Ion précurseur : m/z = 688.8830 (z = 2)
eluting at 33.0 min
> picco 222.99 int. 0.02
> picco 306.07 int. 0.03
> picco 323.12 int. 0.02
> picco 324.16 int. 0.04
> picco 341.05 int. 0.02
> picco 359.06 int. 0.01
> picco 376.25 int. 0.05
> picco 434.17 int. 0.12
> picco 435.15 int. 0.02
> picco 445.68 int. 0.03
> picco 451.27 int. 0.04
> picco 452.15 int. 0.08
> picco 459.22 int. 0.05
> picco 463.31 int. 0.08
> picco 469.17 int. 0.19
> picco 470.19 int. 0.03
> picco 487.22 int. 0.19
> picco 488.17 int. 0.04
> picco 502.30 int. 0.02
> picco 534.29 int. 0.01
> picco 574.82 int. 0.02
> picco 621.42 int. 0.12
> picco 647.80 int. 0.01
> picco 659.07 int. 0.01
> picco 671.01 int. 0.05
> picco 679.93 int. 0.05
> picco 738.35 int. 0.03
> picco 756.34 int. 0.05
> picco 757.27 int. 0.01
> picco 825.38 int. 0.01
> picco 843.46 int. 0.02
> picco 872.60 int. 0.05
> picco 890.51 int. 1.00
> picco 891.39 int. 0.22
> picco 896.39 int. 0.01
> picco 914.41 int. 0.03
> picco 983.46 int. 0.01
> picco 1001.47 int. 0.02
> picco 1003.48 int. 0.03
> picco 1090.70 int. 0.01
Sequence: GTQSLPTASASK[+229.1629]
Reliability: high, 99%
Molecular formula: C55[13C]4H102N15[15N]O21; Backbone bonds with an ion: 6 of 11; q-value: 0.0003; Species: Homo sapiens; Order not shown by the fragments: G1-S4, P6-A8
Ion assignments:
- y1, 376.25
- y7^2+, 445.68
- a5, 459.22
- y2, 463.31
- b5-H2O, 469.17
- b5, 487.22
- b5 M+1, 488.17
- y3, 534.29
- y4, 621.42
- precursor-H2O^2+, 679.93
- b8-H2O, 738.35
- b8, 756.34
- b8 M+1, 757.27
- b9-H2O, 825.38
- b9, 843.46
- y7-H2O, 872.60
- y7, 890.51
- y7 M+1, 891.39
- b10-H2O, 896.39
- b10, 914.41
- b11-H2O, 983.46
- b11, 1001.47
- y8, 1003.48

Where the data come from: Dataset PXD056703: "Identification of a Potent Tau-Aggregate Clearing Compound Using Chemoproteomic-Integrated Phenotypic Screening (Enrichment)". This sample is of Homo sapiens origin. Experimental condition: strain: SH-SY5Y; material: cell lysate; extract: streptavidin enrichment of probe-labelled proteins. Enzymatic digestion was performed using trypsin. Instrument: Orbitrap Fusion Lumos, CID. Fragment tolerance: 0.5 m/z.